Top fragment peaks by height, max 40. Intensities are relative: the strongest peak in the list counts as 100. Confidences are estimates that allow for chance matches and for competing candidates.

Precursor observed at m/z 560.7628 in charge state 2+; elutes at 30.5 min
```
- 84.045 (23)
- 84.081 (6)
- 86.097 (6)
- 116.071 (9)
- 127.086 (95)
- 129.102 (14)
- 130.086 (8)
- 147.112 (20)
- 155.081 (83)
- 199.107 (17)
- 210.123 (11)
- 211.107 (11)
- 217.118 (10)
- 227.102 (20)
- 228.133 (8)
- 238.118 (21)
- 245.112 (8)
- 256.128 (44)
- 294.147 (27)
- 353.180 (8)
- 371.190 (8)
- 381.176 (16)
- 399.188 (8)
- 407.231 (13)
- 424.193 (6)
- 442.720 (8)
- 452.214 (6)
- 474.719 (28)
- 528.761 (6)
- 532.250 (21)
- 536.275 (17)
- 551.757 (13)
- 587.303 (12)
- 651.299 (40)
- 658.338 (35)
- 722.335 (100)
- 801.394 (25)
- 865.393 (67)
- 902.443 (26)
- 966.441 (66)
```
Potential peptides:
- GPTE[Methyl]ADELM[Oxidation]K (prob. 90%)
Modified residues: methylation on E4 and oxidation on M9
Formula: C46H77N11O19S
Precursor error: -0.7 ppm
Matched intensity: 95%
Backbone bonds with an ion: 9 of 9
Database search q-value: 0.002
From protein: Glucose-6-phosphate 1-dehydrogenase (G6PD, P11413)
Location: 488-497
Organism: Homo sapiens
Measured neutral mass: 1119.511 Da
Stretches of unproven order: none
What each peak is: imm(E-H2O) (84.045); imm(K-NH3) (84.081); imm(L/I) (86.097); a(2)+ (127.086); y(1)-H2O+ (129.102); y(1)-NH3+ (130.086); y(1)+ (147.112); b(2)+ (155.081); PT internal (199.107); TE[Methyl]-CO internal (217.118); TE[Methyl]-H2O internal (227.102); a(3)+ (228.133); b(3)-H2O+ (238.118); TE[Methyl] internal (245.112); b(3)+ (256.128); y(2)+ (294.147); a(4)+ (371.190); b(4)-H2O+ (381.176); b(4)+ (399.188); y(3)+ (407.231); y(7)-H2O++ (424.193); b(5)-H2O+ (452.214); y(8)-H2O++ (474.719); precursor-CH4SO++ (528.761); y(9)++ (532.250); y(4)+ (536.275); precursor-H2O++ (551.757); y(5)-CH4SO+ (587.303); y(5)+ (651.299); y(6)-CH4SO+ (658.338); y(6)+ (722.335); y(7)-CH4SO+ (801.394); y(7)+ (865.393); y(8)-CH4SO+ (902.443); y(8)+ (966.441)

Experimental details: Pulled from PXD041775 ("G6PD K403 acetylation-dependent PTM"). This sample is of Homo sapiens origin. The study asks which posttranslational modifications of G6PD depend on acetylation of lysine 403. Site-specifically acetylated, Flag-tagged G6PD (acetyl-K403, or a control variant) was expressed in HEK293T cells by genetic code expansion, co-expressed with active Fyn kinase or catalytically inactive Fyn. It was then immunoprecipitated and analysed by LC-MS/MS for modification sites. Proteolytic enzyme: trypsin. Spectra from Q Exactive, fragmentation method HCD.